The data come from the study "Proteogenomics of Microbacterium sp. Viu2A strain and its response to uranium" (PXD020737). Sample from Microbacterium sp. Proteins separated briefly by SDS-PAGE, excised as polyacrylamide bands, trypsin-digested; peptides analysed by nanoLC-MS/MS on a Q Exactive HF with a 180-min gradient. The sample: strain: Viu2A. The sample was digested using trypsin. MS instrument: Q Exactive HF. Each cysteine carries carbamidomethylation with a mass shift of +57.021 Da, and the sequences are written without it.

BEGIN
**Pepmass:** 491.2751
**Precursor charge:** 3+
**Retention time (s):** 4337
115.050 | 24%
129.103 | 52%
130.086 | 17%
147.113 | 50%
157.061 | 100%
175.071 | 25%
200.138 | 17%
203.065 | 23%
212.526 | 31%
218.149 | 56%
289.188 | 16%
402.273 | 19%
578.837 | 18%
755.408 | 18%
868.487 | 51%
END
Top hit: SDIIRLDAADLAAK
Reliability: 90%
Other candidates: none in contention
Modifications: none
Molecular formula: C63H110N18O22
Calculated mass: 1470.8042 Da
Precursor error: -0.5 ppm
Backbone bonds with an ion: 6 of 13
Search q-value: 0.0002
Observed mass: 1470.803 Da
Order not fixed by the main ion series: S1-D2, I4-D10
Marked peaks: 129.10 is y1-H2O | 130.09 is y1-NH3 | 147.11 is y1 | 175.07 is a2 | 200.14 is y2-H2O | 203.07 is b2 | 218.15 is y2 | 289.19 is y3 | 402.27 is y4 | 578.84 is y11++